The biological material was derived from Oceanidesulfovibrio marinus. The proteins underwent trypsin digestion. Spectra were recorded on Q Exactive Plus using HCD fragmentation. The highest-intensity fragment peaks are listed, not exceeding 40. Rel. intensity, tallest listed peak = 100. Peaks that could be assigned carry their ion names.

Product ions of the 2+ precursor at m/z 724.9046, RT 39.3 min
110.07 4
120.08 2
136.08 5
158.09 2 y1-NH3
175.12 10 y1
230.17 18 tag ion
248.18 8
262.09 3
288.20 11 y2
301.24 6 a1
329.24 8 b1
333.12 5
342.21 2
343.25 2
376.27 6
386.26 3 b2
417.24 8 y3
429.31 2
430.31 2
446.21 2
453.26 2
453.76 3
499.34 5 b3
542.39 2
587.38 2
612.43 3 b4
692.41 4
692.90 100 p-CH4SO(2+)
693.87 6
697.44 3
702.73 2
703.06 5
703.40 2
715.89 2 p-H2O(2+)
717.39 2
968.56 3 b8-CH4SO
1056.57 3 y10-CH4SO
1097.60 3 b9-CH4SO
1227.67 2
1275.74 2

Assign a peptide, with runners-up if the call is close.
[+229.1629]-VGLLSAM[+15.9949]DELR - 99%

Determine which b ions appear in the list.
b1, b2, b3 and b4.

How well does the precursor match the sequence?
The mass error is +2.7 ppm, as the calculated m/z is 724.9027.

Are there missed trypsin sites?
Count: 0.